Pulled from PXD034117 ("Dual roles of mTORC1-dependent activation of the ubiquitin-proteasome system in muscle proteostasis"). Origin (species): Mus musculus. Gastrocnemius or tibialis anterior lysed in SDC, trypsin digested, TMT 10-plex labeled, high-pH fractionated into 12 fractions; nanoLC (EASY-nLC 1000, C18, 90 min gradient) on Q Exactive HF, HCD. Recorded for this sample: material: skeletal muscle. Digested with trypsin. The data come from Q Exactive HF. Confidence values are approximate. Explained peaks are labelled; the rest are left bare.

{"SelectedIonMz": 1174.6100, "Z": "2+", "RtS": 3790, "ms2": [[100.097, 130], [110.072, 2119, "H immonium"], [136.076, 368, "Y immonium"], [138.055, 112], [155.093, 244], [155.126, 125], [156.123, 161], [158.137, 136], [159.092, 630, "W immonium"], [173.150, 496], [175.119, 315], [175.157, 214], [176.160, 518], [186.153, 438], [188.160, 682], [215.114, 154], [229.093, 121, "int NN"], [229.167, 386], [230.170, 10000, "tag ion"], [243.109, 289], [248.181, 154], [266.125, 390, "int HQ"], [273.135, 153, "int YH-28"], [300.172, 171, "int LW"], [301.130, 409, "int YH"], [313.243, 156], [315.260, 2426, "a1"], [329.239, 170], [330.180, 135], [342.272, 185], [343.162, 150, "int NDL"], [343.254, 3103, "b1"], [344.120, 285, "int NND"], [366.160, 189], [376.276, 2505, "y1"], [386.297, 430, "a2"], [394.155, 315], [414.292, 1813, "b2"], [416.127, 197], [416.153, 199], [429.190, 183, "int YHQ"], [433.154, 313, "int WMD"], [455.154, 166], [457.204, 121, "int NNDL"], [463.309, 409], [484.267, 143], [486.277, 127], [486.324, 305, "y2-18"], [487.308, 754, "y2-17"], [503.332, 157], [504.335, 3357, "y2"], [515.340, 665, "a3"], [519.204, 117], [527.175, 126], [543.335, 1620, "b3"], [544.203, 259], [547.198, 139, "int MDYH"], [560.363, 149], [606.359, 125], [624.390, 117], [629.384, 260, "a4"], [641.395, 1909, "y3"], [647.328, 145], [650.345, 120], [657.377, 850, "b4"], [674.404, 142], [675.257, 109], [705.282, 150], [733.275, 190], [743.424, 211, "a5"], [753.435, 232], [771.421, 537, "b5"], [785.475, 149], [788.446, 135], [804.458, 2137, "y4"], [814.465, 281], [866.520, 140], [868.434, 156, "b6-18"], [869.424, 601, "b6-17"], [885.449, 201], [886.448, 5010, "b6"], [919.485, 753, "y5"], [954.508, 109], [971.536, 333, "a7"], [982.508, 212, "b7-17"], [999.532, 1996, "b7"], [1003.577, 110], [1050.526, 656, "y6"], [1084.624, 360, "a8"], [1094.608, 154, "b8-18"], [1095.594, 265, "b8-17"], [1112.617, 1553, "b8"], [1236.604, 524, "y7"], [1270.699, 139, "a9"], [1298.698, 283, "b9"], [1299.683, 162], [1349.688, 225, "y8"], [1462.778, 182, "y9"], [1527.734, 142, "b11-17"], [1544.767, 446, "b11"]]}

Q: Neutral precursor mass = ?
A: Taking the proton mass 1.00728 off the m/z and then multiplying by 2 gives 2347.205 Da.

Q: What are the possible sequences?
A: [TMT6plex]-IAENNDLLWMDYHQK[TMT6plex], probability 0.99

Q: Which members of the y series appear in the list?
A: y1, y2, y3, y4, y5, y6, y7, y8 and y9.

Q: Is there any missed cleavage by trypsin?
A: No site was missed.

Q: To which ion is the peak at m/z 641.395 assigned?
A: The peak at m/z 641.395 comes from y3, that is, the last 3 residues (HQK), charge 1+.